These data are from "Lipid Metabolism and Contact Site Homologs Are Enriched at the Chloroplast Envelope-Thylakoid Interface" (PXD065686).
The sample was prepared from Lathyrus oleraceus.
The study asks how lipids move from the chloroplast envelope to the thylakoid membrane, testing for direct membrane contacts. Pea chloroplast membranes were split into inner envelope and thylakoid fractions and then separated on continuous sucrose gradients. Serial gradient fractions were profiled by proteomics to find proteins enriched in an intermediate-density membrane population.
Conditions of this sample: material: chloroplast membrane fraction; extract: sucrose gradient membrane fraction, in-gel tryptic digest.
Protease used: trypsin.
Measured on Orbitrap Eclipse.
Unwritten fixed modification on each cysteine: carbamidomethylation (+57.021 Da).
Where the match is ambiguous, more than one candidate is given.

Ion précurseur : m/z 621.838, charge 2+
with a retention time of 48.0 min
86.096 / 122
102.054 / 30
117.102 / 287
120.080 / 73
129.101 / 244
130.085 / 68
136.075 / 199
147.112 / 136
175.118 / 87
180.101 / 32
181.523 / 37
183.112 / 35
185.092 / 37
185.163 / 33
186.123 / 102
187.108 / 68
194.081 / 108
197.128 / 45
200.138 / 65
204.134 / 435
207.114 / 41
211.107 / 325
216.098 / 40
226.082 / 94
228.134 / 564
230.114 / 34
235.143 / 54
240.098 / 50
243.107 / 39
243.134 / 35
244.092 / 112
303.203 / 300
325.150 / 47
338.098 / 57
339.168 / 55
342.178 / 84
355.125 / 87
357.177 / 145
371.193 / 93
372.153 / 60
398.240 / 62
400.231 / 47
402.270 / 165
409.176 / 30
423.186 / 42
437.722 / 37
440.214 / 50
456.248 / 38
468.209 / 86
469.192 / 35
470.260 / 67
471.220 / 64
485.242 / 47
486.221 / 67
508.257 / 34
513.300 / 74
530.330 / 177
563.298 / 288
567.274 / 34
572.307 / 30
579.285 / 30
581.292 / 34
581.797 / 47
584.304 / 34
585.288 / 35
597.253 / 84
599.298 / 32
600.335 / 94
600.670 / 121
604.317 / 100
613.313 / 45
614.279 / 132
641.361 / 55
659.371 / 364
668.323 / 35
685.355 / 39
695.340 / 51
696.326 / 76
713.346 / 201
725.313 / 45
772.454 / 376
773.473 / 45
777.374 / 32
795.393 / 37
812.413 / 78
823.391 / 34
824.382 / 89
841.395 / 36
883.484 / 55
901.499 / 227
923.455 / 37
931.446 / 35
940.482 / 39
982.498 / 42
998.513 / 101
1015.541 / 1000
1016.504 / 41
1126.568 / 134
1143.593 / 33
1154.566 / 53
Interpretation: VQNELEQVVGK, very high, 99%
Modified residues: none; Matched intensity: 70%; Organism: Pisum sativum; Order not shown by the fragments: none
Assignments: y1 = 147.112, y2 = 204.134, y3 = 303.203, y4 = 402.270, y5 = 530.330, y6 = 659.371, y7 = 772.454, y8 = 901.499, y9 = 1015.541, y10 = 1143.593, y10 2+ = 572.307, b2 = 228.134, b3 = 342.178, b4 = 471.220, b5 = 584.304, b6 = 713.346, y1-H2O = 129.101, y1-NH3 = 130.085, y2-H2O = 186.123, y2-NH3 = 187.108, y5-NH3 = 513.300, y6-H2O = 641.361, y8-H2O = 883.484, y9-NH3 = 998.513, y10-NH3 = 1126.568, y10-H2O 2+ = 563.298, b2-NH3 = 211.107, b3-NH3 = 325.150, b5-NH3 = 567.274, b6-H2O = 695.340, b6-NH3 = 696.326, b7-H2O = 823.391, b7-NH3 = 824.382, a2 = 200.138, a6 = 685.355, int(NE-CO) = 216.098, int(NE-H2O) = 226.082, int(QN) = 243.107, int(EL) = 243.134, int(NE) = 244.092, int(NEL-H2O) = 339.168, int(NEL) = 357.177, int(LEQ) = 371.193, int(QNE) = 372.153, int(EQVV) = 456.248, int(LEQV) = 470.260, int(NELE) = 486.221, imm(L/I) = 86.096, imm(E) = 102.054